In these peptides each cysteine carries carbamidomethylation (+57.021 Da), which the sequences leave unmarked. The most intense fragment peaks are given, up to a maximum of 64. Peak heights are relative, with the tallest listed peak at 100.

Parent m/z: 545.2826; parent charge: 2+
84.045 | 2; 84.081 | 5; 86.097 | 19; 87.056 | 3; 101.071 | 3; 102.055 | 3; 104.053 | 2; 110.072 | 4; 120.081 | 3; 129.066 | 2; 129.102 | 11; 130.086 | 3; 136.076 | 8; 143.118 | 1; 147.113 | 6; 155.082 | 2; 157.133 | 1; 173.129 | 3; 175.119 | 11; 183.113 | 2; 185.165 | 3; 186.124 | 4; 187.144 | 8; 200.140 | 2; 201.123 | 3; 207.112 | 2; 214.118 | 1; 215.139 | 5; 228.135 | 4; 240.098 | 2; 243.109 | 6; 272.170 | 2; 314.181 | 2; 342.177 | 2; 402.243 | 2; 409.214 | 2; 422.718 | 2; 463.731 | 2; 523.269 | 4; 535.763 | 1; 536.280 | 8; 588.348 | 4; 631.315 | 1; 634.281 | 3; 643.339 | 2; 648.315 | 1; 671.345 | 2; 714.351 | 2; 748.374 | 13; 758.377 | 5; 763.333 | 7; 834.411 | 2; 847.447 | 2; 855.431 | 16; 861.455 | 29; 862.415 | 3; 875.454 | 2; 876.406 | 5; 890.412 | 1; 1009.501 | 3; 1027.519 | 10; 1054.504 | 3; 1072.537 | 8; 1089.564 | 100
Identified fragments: 86.097 -> immonium L/I, 87.056 -> immonium N, 101.071 -> a2, 129.066 -> b2, 175.119 -> y1, 243.109 -> b3, 314.181 -> a4, 342.177 -> b4, 402.243 -> y3, 588.348 -> y5, 748.374 -> y6, 847.447 -> y7
Candidates, best first:
1. AGNVCSVNLR	probable
Backbone bonds with an ion: 6 of 9
Neutral mass: 1088.551 Da
Residues the ladder does not order: A1-G2, S6-V7, N8-L9

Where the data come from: Organism: Arabidopsis thaliana. Sample conditions: strain: Col-0; material: root; treatment: biotin 150 µM, 1 h; extract: streptavidin pull-down of biotinylated proteins. Enzyme used for proteolysis: trypsin. Note that the instrument was Q Exactive HF. Where isotope peaks gave a fragment's charge, it was converted to its singly charged m/z.